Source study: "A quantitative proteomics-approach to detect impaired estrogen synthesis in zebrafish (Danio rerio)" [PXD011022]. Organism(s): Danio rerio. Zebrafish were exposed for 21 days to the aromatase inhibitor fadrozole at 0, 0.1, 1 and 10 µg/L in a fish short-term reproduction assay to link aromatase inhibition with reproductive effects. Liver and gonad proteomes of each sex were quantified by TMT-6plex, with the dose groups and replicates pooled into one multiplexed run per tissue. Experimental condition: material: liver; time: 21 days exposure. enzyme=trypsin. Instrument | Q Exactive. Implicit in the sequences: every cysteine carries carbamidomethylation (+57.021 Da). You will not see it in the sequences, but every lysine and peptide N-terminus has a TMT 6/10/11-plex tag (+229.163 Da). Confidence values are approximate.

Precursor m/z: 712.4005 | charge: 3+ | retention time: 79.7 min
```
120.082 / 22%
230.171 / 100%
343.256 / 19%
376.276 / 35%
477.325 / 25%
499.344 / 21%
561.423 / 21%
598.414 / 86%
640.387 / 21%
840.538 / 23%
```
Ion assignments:
376.276 y1 +K
477.325 y2 +T
640.387 y3 +Y
499.344 b3 +VIG
598.414 b4 +V
840.538 b6 +LE
230.171 cleaved tag
Peptide call: VIGVLEPLDSENYTK
Match confidence: 0.90
Next best: none found
Calculated mass: 2134.1927 Da | Share of listed intensity explained: 83% | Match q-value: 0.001 | From protein: Elongation factor G, mitochondrial (gfm1, Q08BB1) | Position in protein: 546-560 | Species: Danio rerio | Precursor neutral mass: 2134.180 Da | Residues the ladder does not order: V1-G3, L5-E6, P7-N12